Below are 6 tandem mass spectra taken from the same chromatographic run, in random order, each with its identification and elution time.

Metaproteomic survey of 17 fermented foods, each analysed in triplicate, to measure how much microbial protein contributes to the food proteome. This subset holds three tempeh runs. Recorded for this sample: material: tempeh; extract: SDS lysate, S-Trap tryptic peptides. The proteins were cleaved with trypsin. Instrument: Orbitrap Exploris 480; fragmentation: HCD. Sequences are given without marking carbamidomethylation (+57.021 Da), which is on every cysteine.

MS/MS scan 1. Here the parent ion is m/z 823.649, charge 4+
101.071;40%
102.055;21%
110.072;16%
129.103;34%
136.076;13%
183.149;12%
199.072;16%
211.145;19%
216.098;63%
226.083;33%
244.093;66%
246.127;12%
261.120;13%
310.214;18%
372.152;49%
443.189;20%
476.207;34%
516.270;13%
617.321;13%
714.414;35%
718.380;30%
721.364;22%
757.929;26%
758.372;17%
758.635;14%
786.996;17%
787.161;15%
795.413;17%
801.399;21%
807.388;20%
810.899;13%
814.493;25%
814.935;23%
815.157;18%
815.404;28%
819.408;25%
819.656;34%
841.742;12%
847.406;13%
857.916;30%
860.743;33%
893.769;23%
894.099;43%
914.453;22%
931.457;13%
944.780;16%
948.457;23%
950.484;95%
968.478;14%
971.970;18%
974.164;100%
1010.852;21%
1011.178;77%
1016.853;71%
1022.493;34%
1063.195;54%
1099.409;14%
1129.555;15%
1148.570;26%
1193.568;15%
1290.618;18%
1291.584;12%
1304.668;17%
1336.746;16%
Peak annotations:
950.48	y27+++
244.09	b2+
216.10	a2+
372.15	b3+
894.10	y25+++ isotope
101.07	immonium Q
1022.49	y19++
226.08	b2-H2O+
860.74	y24+++
857.92	y16++
1148.57	y10+
948.46	y8+
893.77	y25+++
721.36	y13++
914.45	y17++
102.06	immonium E
443.19	b4+
807.39	y15++
971.97	y18++
1290.62	y24++
1304.67	y12+
110.07	immonium H
1129.56	y21++
1193.57	y22++
931.46	y26+++
847.41	y7+
617.32	y5+
516.27	y4+
841.74	y23+++
Top candidate: NEQAGLVGHQDVTDITGDHGVTVTETTFHGR - 99%
Eluted at 62.7 min

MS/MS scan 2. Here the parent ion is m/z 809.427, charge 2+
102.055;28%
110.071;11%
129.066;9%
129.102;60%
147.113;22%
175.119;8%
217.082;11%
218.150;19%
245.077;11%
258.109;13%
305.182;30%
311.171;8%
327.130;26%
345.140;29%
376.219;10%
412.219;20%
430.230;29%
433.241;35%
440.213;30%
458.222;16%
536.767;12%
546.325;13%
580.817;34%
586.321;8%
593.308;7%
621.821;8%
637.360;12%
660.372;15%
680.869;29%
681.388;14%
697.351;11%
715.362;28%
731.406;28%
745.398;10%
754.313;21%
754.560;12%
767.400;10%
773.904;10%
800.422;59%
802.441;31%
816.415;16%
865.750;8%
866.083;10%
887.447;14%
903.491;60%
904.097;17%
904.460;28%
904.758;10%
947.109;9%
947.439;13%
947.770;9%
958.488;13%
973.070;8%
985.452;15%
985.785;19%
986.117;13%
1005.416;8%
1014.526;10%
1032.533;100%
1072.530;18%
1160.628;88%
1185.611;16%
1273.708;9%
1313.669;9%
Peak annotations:
1032.53	y11+
1160.63	y12+
129.10	y1-H2O+
903.49	y10+
800.42	parent-H2O++
433.24	y5+
580.82	y12++
802.44	y9+
305.18	y3+
440.21	b5-H2O+
430.23	a5+
680.87	y14++
345.14	b4+
715.36	b7+
731.41	y8+
102.06	immonium E
327.13	b4-H2O+
147.11	y1+
218.15	y2+
1072.53	b11+
458.22	b5+
816.42	b8+
1185.61	b12+
660.37	y7+
887.45	b9+
958.49	b10+
258.11	b3+
546.33	y6+
536.77	b11++
637.36	y13++
217.08	internal-ES
697.35	b7-H2O+
745.40	y15++
773.90	y16++
376.22	y4+
1014.53	y11-H2O+
129.07	b2+
1273.71	y13+
1313.67	b14+
621.82	b13++
586.32	b6+
593.31	b12++
Top candidate: AGESIKETAANIGASAK - 99%
Eluted at 44.7 min

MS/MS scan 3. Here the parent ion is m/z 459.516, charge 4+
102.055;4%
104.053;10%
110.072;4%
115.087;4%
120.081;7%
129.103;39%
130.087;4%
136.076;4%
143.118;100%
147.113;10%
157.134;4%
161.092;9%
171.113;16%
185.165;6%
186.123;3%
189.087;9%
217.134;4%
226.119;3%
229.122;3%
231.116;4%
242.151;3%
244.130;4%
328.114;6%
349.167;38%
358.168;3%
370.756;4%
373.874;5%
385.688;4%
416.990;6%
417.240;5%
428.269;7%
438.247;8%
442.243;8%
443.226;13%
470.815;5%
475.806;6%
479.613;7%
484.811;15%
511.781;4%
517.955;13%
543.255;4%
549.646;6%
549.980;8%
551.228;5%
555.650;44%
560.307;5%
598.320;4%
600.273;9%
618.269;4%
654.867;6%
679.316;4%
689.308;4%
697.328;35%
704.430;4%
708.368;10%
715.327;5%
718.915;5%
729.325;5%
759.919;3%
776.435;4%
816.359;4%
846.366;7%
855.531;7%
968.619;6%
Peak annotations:
143.12	a2+
555.65	y15+++
129.10	y1-H2O+
697.33	y7+
171.11	b2+
517.96	y14+++
147.11	y1+
600.27	y6+
479.61	y13+++
416.99	y15++++
654.87	y12++
417.24	y15++++ isotope
718.92	y13++
130.09	y1-NH3+
110.07	immonium H
679.32	y7-H2O+
543.26	y5+
244.13	y2-H2O+
102.06	immonium E
776.44	y14++
Top candidate: GILDKIKEKLPGGHSDK - 98%
Eluted at 56.1 min

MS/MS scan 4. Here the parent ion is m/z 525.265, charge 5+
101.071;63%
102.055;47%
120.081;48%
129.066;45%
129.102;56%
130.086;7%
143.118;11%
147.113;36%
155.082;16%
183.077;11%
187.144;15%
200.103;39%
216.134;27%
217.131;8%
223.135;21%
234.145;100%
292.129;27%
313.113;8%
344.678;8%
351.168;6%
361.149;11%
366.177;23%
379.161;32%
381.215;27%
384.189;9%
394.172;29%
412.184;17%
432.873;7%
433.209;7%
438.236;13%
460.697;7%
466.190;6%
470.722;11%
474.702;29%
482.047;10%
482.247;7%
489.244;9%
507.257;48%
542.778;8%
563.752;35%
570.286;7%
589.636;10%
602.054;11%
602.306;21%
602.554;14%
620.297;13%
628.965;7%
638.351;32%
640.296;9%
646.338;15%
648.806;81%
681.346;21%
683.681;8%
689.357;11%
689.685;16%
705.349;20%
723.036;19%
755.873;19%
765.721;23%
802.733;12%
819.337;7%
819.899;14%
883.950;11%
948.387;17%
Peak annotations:
648.81	y11++
101.07	a2+
102.06	immonium E
129.07	b2+
200.10	b3+
563.75	y9++
765.72	y21+++
223.14	y3++
705.35	y12++
723.04	y19+++
755.87	y13++
689.69	y18+++ isotope
646.34	y17+++
819.90	y14++
620.30	y10++
689.36	y18+++
883.95	y15++
470.72	y7++
589.64	y15+++
640.30	y11-NH3++
344.68	y5++
433.21	y11+++ isotope
432.87	y11+++
Top candidate: GAAQGATEAVKQTLGLGEHDQDNRR - 99%
Eluted at 51.8 min

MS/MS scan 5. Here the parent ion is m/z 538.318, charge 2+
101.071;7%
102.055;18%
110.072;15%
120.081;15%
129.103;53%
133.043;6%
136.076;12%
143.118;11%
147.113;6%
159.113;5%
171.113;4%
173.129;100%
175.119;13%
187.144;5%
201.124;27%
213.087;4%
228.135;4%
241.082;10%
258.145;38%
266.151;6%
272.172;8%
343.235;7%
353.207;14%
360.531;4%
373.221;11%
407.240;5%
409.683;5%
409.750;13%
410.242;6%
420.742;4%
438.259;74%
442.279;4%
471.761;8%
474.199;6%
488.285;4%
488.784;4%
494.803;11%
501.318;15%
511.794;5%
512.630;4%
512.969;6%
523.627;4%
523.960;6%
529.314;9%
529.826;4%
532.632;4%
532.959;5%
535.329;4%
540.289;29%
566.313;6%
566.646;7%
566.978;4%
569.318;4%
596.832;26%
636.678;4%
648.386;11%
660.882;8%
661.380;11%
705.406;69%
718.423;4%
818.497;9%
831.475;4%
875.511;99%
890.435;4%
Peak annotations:
173.13	a2+
875.51	y8+
438.26	y8++
705.41	y6+
258.15	b3+
201.12	b2+
501.32	y4+
120.08	immonium F
353.21	y6++
409.75	y7++
175.12	y1+
648.39	y5+
373.22	y3+
143.12	internal-IG-CO
494.80	y9++
818.50	y7+
529.31	parent-H2O++
272.17	y2+
410.24	b5-H2O+
228.14	internal-GLG
171.11	internal-IG
Top candidate: SIGLGFKTPR - 99%
Eluted at 51.6 min

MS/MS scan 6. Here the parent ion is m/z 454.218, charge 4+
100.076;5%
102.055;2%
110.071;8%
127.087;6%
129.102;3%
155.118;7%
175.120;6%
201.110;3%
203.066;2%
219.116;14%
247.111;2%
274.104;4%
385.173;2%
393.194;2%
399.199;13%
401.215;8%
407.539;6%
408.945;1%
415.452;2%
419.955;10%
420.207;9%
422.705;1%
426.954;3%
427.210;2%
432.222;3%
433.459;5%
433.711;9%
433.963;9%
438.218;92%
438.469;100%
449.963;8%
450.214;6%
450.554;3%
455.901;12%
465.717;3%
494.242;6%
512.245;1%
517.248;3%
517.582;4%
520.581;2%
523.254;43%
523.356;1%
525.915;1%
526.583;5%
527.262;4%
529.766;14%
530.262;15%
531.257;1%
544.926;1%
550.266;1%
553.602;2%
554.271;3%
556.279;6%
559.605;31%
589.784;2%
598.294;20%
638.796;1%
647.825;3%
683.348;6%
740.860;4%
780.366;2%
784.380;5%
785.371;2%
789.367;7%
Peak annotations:
438.47	parent-CH4SO++++ isotope
438.22	parent-CH4SO++++
523.25	y13+++
598.29	y9++
530.26	y4+
529.77	y8++
219.12	a2+
399.20	y9+++
455.90	y11+++
433.71	b8-H2O++
401.22	y3+
110.07	immonium H
449.96	parent-NH3++++
556.28	y14+++
494.24	y12+++
450.21	parent-NH3++++ isotope
175.12	y1+
683.35	y11++
784.38	y13++
740.86	y12++
274.10	internal-SDA
647.83	y10++
465.72	y7++
201.11	y3++
432.22	y10+++
247.11	b2+
102.06	immonium E
385.17	b4-CH4SO+
589.78	y9-NH3++
512.25	y4-H2O+
Top candidate: M(+15.99)VSDAVHKREDEPER - 99%
Eluted at 31.0 min